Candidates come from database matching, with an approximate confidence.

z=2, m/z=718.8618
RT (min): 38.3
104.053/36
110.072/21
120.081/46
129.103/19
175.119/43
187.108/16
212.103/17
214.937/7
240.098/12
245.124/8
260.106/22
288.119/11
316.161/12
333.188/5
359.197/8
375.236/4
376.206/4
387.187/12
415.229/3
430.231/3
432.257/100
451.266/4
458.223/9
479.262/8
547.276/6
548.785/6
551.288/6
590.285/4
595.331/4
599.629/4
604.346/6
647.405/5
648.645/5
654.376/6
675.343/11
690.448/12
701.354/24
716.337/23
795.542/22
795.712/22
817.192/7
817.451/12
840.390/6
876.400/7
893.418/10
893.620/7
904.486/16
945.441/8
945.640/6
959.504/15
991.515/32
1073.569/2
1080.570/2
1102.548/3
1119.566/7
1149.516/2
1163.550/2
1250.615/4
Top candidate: SVMQSSGGVTQSLR, probability 0.99
Mods: none; Molecular formula: C57H101N19O22S; Theoretical neutral mass: 1435.7089 Da; Precursor mass error: +0.1 ppm; Protein's organism: Mus musculus; Observed mass: 1435.709 Da; Order taken from the database: G7-V9, T10-Q11
Ion assignments:
* 175.119 = y1
* 375.236 = y3
* 604.346 = y5
* 817.451 = y8
* 904.486 = y9
* 991.515 = y10
* 1119.566 = y11
* 1250.615 = y12
* 675.343 = y13++
* 187.108 = b2
* 1149.516 = b12
* 1102.548 = y11-NH3
* 551.288 = y11-H2O++
* 430.231 = int(TQSL)
* 104.053 = M immonium

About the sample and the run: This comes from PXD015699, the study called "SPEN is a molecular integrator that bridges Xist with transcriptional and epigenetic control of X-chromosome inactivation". The sample was prepared from Mus musculus. Sample conditions: material: nuclear extract; extract: GFP-trap immunoprecipitate. Enzyme used for proteolysis: trypsin. For these measurements the instrument was Q Exactive HF-X and fragmentation was done by HCD.